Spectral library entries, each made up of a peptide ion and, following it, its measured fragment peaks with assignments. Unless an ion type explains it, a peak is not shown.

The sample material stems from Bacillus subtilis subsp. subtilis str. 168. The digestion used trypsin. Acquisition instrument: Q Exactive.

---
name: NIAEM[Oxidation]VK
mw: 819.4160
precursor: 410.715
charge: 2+
m_z: [102.06, 129.10, 130.09, 147.11, 173.09, 200.14, 201.09, 228.14, 246.18, 329.22, 348.12, 393.22, 458.26, 504.25, 522.26, 529.30, 593.30]
relInt: [373, 1705, 890, 2166, 421, 10000, 653, 735, 768, 579, 991, 782, 477, 556, 980, 3906, 4446]
annotation: ["imm E", "y1-H2O", "y1-NH3", "y1", "internal AE-CO", "a2", "internal AE", "b2", "y2", "y3-CH4SO", "internal AEM[Oxidation]", "y3", "y4-CH4SO", "y4-H2O", "y4", "y5-CH4SO", "y5"]
Estimated confidence: 98%

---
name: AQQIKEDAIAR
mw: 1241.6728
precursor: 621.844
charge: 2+
m_z: [101.07, 175.12, 200.10, 328.16, 430.28, 674.34, 802.44, 915.51]
relInt: [2092, 10000, 8985, 8224, 5511, 2260, 4469, 3949]
annotation: ["imm Q", "y1", "b2", "b3", "y4", "y6", "y7", "y8"]
Estimated confidence: 99%

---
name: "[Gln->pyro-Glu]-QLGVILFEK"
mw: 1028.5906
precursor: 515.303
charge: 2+
m_z: [101.07, 120.08, 129.10, 130.09, 147.11, 197.13, 225.12, 254.15, 258.15, 276.16, 282.15, 353.22, 374.24, 381.22, 423.22, 494.30, 536.31, 649.39]
relInt: [698, 1248, 10000, 1146, 2356, 2291, 1628, 507, 1499, 1759, 285, 5278, 327, 2023, 3396, 484, 4421, 5991]
annotation: ["imm Q", "imm F", "y1-H2O", "y1-NH3", "y1", "a2", "b2", "a3", "y2-H2O", "y2", "b3", "a4", "internal ILF", "b4", "y3", "b5", "y4", "y5"]
Estimated confidence: 99%

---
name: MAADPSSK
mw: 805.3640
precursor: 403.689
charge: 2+
m_z: [104.05, 129.10, 130.09, 147.11, 167.08, 175.09, 185.09, 203.08, 216.13, 234.14, 254.11, 258.13, 272.12, 274.12, 303.17, 321.18, 400.22, 418.23, 533.26, 604.30, 675.33]
relInt: [5980, 1650, 1216, 3215, 234, 5205, 263, 2172, 439, 1502, 289, 914, 319, 259, 177, 602, 694, 10000, 500, 2126, 3415]
annotation: ["imm M", "y1-H2O", "y1-NH3", "y1", "internal PS-H2O", "a2", "internal PS", "b2", "y2-H2O", "y2", "internal PSS-H2O", "y5-H2O++", "internal PSS", "b3", "y3-H2O", "y3", "y4-H2O", "y4", "y5", "y6", "y7"]
Estimated confidence: 99%